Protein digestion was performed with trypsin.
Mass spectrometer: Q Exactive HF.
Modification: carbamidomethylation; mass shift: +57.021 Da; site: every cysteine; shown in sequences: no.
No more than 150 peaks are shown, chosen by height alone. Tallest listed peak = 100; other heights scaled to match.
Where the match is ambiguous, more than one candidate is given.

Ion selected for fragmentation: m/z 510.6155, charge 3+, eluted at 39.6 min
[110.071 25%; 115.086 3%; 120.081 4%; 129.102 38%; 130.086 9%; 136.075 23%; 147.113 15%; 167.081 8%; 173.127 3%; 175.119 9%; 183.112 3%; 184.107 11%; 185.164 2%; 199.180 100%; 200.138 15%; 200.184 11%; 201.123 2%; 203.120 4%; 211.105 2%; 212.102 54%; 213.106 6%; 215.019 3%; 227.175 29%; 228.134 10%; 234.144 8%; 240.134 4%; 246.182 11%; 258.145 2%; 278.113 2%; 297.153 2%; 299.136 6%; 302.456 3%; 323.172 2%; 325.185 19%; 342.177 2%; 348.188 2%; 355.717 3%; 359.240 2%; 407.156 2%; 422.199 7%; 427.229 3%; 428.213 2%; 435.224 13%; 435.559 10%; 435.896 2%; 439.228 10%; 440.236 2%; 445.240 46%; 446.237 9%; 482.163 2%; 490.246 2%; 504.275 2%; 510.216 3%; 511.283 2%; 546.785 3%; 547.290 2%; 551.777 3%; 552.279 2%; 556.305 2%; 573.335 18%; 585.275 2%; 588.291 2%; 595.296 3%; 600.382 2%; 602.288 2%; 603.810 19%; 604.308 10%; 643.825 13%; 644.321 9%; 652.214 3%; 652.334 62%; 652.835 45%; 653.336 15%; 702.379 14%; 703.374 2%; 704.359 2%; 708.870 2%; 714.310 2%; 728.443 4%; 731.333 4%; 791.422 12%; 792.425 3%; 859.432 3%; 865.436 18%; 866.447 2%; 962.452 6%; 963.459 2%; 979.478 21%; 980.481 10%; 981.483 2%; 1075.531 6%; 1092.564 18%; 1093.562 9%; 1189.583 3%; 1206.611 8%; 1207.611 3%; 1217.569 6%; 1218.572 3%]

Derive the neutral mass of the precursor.
1528.825 Da. Working: subtract the proton mass 1.00728 from the m/z, then multiply by 3.

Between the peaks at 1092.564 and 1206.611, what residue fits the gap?
Peak-to-peak difference 114.047; matches asparagine (N), residue mass 114.043.

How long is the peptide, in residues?
13 residues.

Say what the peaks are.
y_1-H2O (129.102), y_1-NH3 (130.086), imm(Y) (136.075), y_1 (147.113), PN-CO internal (184.107), a_2 (199.180), NL-CO internal (200.138), a_2+i (200.184), PN internal (212.102), PN internal+i (213.106), b_2 (227.175), NL internal (228.134), y_2 (234.144), EK-H2O internal (240.134), EK internal (258.145), NY internal (278.113), PNS internal (299.136), LPN internal (325.185), NLN internal (342.177), y_3 (348.188), NYE internal (407.156), y_4-H2O (427.229), y_4-NH3 (428.213), y_11³⁺ (435.224), y_11³⁺+i (435.559), y_11³⁺+2i (435.896), PNLN internal (439.228), y_4 (445.240), y_8²⁺ (490.246), y_9²⁺ (546.785), y_9²⁺+i (547.290), y_5-NH3 (556.305), y_5 (573.335), y_10-NH3²⁺ (595.296), PNLNY internal (602.288), y_10²⁺ (603.810), y_10²⁺+i (604.308), y_11-NH3²⁺ (643.825), y_11-NH3²⁺+i (644.321), y_11²⁺ (652.334), y_11²⁺+i (652.835), y_11²⁺+2i (653.336), y_6 (702.379), y_12²⁺ (708.870), PNLNYE internal (731.333), y_7 (865.436), y_7+i (866.447), y_8-NH3 (962.452), y_8-NH3+i (963.459), y_8 (979.478), y_8+i (980.481), y_8+2i (981.483), y_9-NH3 (1075.531), y_9 (1092.564), y_9+i (1093.562), y_10-NH3 (1189.583), y_10 (1206.611), y_10+i (1207.611)

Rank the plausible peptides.
ILPNLNYEKPNSK (confidence 0.99)